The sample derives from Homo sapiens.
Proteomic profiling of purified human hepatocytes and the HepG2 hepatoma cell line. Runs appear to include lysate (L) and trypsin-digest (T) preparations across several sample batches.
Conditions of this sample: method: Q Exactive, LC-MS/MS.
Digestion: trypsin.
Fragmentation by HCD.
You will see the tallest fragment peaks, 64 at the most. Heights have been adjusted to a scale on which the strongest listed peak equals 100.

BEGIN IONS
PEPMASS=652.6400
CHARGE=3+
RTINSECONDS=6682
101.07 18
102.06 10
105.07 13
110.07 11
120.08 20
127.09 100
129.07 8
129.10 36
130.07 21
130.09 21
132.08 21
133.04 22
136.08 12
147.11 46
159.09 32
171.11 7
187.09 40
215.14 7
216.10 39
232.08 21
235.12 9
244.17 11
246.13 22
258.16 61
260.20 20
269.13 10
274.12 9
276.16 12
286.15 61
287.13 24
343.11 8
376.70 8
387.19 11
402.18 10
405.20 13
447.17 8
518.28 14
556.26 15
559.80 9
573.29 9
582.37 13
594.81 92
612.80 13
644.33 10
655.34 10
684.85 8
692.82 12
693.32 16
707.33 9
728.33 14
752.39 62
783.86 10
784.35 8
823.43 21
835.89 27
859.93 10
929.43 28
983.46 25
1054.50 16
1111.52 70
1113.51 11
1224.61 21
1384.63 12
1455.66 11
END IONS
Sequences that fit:
  VWSQAC[Carbamidomethyl]LGAC[Carbamidomethyl]APHLEEK - confident
Calculated mass: 1954.9030 Da
Measured neutral mass: 1954.898 Da
Residues the ladder does not order: V1-W2, S3-Q4
Peak labels: imm. Q at 101.07 | imm. E at 102.06 | imm. H at 110.07 | internal-GA at 129.07 | y1-H2O at 129.10 | y2-NH3^2 at 130.07 | y1-NH3 at 130.09 | imm. C(cam) at 133.04 | y1 at 147.11 | imm. W at 159.09 | internal-LG at 171.11 | internal-SQ at 216.10 | internal-AC[Carbamidomethyl] at 232.08 | internal-PH at 235.12 | a2 at 258.16 | internal-SQA-H2O at 269.13 | internal-WS at 274.12 | y2 at 276.16 | b2 at 286.15 | internal-SQA at 287.13 | y6^2 at 376.70 | y3-H2O at 387.19 | internal-AC[Carbamidomethyl]LG at 402.18 | y3 at 405.20 | internal-SQAC[Carbamidomethyl] at 447.17 | y4 at 518.28 | y10^2 at 556.26 | y11^2 at 612.80 | y5 at 655.34 | y12^2 at 692.82 | y12^2 13C at 693.32 | y13^2 at 728.33 | y6 at 752.39 | y14-NH3^2 at 783.86 | y7 at 823.43 | y15^2 at 835.89 | y8 at 983.46 | y9 at 1054.50 | y10 at 1111.52 | y11 at 1224.61 | y12 at 1384.63 | y13 at 1455.66